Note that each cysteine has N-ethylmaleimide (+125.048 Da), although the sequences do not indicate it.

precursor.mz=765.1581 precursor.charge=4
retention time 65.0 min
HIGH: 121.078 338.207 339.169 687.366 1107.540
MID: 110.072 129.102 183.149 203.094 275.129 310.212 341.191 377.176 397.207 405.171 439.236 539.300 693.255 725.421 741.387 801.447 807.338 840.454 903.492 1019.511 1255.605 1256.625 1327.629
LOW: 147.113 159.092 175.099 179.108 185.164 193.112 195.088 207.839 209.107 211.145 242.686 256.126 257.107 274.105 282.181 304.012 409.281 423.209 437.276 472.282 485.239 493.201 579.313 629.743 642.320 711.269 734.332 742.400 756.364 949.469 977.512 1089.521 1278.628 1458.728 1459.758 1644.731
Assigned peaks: 147.113 is y1+ | 341.191 is y3+ | 642.320 is y6+ | 741.387 is y7+ | 840.454 is y8+ | 977.512 is y9+ | 1278.628 is y11+ | 338.207 is b3+ | 437.276 is b4+ | 129.102 is y1-H2O+ | 903.492 is b9-NH3+ | 310.212 is a3+ | 409.281 is a4+ | 274.105 is int ADS | 282.181 is int PLA | 397.207 is int PLAD | 110.072 is H immonium | 159.092 is W immonium
Best hit: [Gln->pyro-Glu]-QLIVPLADSLKPGTYTVDWHVVSVDGHK - high, 90%
Molecular formula: C141H217N35O41; Error: +2.0 ppm; Intensity explained: 29%; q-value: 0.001; Protein: Protein YobA (yobA, P0AA57); Residues: 87-114; Taxon: Escherichia coli

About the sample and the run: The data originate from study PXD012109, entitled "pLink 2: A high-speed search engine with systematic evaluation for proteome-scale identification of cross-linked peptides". In terms of species, the sample is from Escherichia coli. Experimental condition: material: periplasmic proteins; medium: M9 medium; mixed: unlabeled and 15N-labeled cells; fraction: 7. The protein sample was treated with trypsin for digestion. Measured on Q Exactive (HCD).